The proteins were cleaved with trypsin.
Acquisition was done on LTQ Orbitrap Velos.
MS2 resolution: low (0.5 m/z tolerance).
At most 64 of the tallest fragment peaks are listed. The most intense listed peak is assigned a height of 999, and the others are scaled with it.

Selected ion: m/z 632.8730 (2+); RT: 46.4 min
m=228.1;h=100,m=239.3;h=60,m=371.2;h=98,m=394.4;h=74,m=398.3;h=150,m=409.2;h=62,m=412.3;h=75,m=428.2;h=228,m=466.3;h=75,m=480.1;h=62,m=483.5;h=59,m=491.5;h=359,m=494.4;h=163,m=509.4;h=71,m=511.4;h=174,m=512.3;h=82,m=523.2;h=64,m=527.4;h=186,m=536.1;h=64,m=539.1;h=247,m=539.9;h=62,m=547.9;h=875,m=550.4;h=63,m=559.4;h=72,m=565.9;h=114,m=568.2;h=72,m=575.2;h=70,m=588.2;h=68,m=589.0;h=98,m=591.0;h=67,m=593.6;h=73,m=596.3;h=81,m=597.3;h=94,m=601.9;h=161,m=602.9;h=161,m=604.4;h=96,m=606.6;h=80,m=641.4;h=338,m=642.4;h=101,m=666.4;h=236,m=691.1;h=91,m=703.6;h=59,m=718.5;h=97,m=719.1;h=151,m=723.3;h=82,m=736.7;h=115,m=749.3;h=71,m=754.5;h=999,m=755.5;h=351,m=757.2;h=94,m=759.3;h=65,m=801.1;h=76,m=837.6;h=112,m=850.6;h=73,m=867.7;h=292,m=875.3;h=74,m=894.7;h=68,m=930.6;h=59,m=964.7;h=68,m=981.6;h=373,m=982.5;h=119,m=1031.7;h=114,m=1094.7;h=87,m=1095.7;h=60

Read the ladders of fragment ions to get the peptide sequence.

At charge 2+, a precursor m/z of 632.8730 gives a neutral mass of 1263.731 Da.

y ladder as read from the C-terminus, with water plus a proton (19.018) as the base:
y ion 371.2: +352.2 = a gap, not read here
y ion 428.2: +57.0 = G
y ion 527.4: +99.2 = V
y ion 641.4: +114.0 = N
y ion 754.5: +113.1 = L/I
y ion 867.7: +113.2 = L/I
y ion 981.6: +113.9 = N
y ion 1094.7: +113.1 = L/I
From the last y ion to the intact peptide (MH+): 170.0 = perhaps A + V, or G + L/I (order unknown)

The b ladder begins at 1.007 (a proton) and is read from the N-terminus:
b ion 398.3: +397.3 = a gap, not read here
b ion 511.4: +113.1 = L/I
b ion 837.6: +326.2 = a mass that would fit Y + Y
b ion 894.7: +57.1 = G
b ion 1031.7: +137.0 = H
From the last b ion up to MH+ less water: 215.0 = perhaps K/Q + S, or N + T (order unknown)

Combined: [170.0]LNLLNVGH[215.0]. These steps give only the mass of each gap. Mass does not tell L from I, so L stands for either.

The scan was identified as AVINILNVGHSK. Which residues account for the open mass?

The gap of 170.0 is AV, calculated 170.106.
The gap of 215.0 is SK, calculated 215.127.
The whole peptide comes to 1263.730 Da, against 1263.731 measured.

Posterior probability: 99%
Annotation: 371.2 -> y(3)+ | 398.3 -> b(4)+ | 428.2 -> y(4)+ | 483.5 -> a(5)+ | 491.5 -> y(9)++ | 494.4 -> b(5)-NH3+ | 509.4 -> y(5)-H2O+ | 511.4 -> b(5)+ | 527.4 -> y(5)+ | 539.1 -> y(10)-H2O++ | 547.9 -> y(10)++ | 606.6 -> b(6)-H2O+ | 641.4 -> y(6)+ | 642.4 -> y(6)+ isotope | 754.5 -> y(7)+ | 755.5 -> y(7)+ isotope | 837.6 -> b(8)+ | 850.6 -> y(8)-NH3+ | 867.7 -> y(8)+ | 894.7 -> b(9)+ | 964.7 -> y(9)-NH3+ | 981.6 -> y(9)+ | 982.5 -> y(9)+ isotope | 1031.7 -> b(10)+ | 1094.7 -> y(10)+ | 1095.7 -> y(10)+ isotope